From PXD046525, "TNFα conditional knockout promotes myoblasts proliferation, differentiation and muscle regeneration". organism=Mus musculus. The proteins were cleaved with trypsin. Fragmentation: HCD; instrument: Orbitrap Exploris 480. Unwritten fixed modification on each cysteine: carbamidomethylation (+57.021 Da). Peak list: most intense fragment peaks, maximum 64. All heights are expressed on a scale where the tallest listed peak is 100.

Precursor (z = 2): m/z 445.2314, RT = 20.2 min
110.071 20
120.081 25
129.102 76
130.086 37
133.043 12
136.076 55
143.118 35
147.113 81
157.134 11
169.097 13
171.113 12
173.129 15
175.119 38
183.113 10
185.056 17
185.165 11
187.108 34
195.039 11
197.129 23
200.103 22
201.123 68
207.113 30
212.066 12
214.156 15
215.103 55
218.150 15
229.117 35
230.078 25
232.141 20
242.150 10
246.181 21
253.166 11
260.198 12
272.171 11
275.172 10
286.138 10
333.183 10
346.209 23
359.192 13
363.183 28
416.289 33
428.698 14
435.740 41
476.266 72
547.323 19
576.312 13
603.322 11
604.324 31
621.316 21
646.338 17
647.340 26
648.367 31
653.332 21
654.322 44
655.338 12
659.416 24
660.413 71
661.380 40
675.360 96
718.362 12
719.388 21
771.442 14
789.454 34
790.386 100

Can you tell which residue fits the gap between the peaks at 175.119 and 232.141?
The observed gap, 57.022, agrees with the residue mass of glycine (G), 57.021.

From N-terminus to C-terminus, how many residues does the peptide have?
The peptide has 8 residues.

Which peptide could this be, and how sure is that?
VDAQLMGR
Confidence in the match: confident, 99%

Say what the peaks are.
175.119 is y1, 187.108 is a2, 215.103 is b2, 232.141 is y2, 286.138 is b3, 363.183 is y3, 476.266 is y4, 604.324 is y5, 675.360 is y6, 790.386 is y7

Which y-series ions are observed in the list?
y1, y2, y3, y4, y5, y6 and y7.

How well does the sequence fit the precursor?
Taking 445.2316 as the calculated m/z, the error equals -0.5 ppm.

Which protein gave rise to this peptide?
Collagen alpha-1(XVI) chain (Col16a1, Q8BLX7), residues 289 to 296.

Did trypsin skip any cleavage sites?
There are none.